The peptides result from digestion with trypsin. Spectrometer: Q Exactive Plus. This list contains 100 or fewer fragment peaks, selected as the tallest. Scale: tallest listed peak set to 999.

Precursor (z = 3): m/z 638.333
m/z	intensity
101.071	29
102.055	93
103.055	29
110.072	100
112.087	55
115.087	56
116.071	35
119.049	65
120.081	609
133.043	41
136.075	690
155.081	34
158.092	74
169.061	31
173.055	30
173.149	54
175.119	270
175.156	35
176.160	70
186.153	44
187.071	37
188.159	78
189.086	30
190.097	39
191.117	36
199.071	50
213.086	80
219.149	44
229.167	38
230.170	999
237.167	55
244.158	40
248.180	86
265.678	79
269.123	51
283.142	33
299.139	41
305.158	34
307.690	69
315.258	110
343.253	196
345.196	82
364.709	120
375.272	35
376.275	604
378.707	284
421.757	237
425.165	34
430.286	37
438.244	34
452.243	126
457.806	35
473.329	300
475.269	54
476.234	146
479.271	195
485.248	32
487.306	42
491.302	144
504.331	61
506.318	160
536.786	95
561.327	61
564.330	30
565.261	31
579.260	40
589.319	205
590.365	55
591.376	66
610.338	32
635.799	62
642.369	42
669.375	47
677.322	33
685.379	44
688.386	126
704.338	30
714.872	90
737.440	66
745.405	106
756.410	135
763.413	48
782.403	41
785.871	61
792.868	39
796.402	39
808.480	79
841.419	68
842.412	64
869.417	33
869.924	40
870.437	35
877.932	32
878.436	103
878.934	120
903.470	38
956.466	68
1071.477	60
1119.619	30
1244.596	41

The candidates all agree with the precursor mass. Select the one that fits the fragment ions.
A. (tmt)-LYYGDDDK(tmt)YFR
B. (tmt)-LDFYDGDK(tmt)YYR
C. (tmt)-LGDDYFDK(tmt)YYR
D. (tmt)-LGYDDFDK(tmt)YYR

A ((tmt)-LYYGDDDK(tmt)YFR).

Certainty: 0.99
Ions assigned:
230.170: intact tag
136.075: immonium Y
120.081: immonium F
175.119: y1
421.757: y4++
343.253: b1
479.271: y5++
506.318: b2
315.258: a1
536.786: y6++
714.872: b8++
158.092: y1-NH3
841.419: b5
956.466: b6
785.871: y10++
1071.477: b7
112.087: immonium R-NH3
669.375: b3
1244.596: y8
869.924: b10++
796.402: b9++
305.158: y2-NH3
485.248: y3
704.338: y9++